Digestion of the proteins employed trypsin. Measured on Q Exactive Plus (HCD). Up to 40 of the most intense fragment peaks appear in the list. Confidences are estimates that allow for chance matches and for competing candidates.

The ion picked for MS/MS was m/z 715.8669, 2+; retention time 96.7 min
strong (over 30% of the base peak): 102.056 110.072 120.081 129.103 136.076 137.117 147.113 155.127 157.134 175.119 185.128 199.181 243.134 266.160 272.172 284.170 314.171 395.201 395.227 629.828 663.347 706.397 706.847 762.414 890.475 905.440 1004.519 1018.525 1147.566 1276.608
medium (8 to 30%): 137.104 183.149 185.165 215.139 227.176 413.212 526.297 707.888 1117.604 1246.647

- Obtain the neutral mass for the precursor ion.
  With 1.00728 as the proton mass, (m/z − 1.00728) × 2 = 1429.719 Da.

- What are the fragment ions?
  y1 155.127, y2 284.170, y3 413.212, y4 526.297, b3 395.227, b7 905.440, b8 1018.525, b9 1147.566, b10 1276.608, y1-H2O 137.117, y2-H2O 266.160, y3-H2O 395.201, imm E 102.056, imm F 120.081

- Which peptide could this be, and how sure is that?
  R[+10.0083]LDSFFEIEEK[+8.0142]
Probability: 0.99

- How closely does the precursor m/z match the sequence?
  By calculation the m/z is 715.8677, which means an error of -1.1 ppm.

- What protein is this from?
  Protein sly1 homolog (Slh, Q24179), residues 401 to 411.

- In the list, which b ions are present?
  b3, b7, b8, b9 and b10.